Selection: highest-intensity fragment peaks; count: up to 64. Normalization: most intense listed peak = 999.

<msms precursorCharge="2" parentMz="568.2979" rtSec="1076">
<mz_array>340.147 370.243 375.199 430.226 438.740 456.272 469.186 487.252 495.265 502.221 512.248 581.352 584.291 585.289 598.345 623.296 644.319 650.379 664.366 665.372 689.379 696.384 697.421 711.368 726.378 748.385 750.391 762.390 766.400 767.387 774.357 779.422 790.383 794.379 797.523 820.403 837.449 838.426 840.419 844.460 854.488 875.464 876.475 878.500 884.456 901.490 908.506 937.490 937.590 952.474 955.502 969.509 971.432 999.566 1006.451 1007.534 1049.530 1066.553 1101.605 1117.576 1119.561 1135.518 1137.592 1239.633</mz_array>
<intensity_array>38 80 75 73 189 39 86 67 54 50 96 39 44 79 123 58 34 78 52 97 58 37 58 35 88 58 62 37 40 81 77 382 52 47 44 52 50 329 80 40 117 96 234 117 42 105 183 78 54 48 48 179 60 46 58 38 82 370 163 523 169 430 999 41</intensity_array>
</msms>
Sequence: QEVEVKAAVY
Confidence: very high
Runners-up: none found
Chemical formula: C51H82N12O17; Precursor mass error: -9.5 ppm; Bond coverage: 5 of 9; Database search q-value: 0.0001; Measured neutral mass: 1134.581 Da; Stretches of unproven order: K6-Y10
Peak annotations: y6 at 650.379 | y7 +E at 779.422 | y8 +V at 878.500 | y9 +E at 1007.534 | b5 at 585.289 | y7-NH3 at 762.390 | y9-H2O++ at 495.265 | b3-NH3 at 340.147 | b4-NH3 at 469.186 | b7-H2O at 766.400 | b7-NH3 at 767.387 | b8-H2O at 837.449 | b8-NH3 at 838.426 | b9-NH3 at 937.490 | int. VKAA at 370.243 | int. VEVK at 456.272

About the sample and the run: Sample origin: Homo sapiens. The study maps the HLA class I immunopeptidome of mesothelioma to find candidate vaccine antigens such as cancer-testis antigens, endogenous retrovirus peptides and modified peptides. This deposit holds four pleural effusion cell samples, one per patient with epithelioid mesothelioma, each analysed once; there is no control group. The sample: material: pleural effusion cells; clinical group: epithelioid malignant pleural mesothelioma; extract: HLA class I peptides (W6/32 immunoprecipitation). No protease step here; the peptides were measured undigested. Instrument used: Bruker Daltonics timsTOF series.